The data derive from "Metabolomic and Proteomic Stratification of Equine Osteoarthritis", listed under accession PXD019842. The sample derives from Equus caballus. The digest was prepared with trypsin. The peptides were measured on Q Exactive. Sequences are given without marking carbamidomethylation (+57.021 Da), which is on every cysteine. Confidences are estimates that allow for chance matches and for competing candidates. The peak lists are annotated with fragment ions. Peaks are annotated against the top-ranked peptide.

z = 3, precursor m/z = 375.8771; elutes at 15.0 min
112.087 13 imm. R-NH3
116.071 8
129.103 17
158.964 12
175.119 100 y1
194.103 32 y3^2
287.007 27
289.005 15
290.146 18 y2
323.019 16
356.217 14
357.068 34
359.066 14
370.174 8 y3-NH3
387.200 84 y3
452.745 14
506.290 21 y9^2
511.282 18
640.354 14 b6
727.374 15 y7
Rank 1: NKRPSGVPDR (confidence 0.99)
PTMs: none; Molecular formula: C46H80N18O15; Monoisotopic mass: 1124.6051 Da; Precursor neutral mass: 1124.609 Da